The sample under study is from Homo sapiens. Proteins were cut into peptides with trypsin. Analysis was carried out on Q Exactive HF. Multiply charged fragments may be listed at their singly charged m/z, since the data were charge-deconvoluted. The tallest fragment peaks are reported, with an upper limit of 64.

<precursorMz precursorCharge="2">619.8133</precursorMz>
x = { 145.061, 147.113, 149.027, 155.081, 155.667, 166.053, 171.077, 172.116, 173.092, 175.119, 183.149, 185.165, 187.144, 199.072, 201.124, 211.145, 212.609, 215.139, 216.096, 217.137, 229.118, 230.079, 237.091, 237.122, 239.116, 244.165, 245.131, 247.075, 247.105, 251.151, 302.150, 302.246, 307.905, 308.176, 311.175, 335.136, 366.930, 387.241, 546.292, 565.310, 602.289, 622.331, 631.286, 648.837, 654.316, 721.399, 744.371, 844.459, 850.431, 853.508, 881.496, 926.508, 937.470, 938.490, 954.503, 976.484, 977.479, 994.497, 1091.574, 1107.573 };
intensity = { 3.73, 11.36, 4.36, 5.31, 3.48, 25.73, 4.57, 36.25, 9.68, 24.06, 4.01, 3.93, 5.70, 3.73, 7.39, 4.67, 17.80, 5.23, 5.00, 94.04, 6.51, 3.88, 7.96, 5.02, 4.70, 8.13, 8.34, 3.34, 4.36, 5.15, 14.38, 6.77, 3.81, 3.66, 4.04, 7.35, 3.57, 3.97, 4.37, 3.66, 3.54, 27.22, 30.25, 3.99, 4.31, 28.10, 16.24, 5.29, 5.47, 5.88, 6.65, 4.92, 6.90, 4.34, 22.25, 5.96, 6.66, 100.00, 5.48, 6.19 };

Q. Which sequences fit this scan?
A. MIGSEVGNYLR
Certainty: 99%

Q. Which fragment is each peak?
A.
int(GS): 145.06
y1: 175.12
int(EV-CO): 201.12
a2: 217.14
int(EV): 229.12
b2: 245.13
b3: 302.15
int(GNY): 335.14
y4: 565.31
y5: 622.33
y6: 721.40
y7: 850.43
y8: 937.47
y9-H2O: 976.48
y9-NH3: 977.48
y9: 994.50
y10: 1107.57

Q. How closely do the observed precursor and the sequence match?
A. The error is -0.4 ppm relative to the theoretical m/z of 619.8135.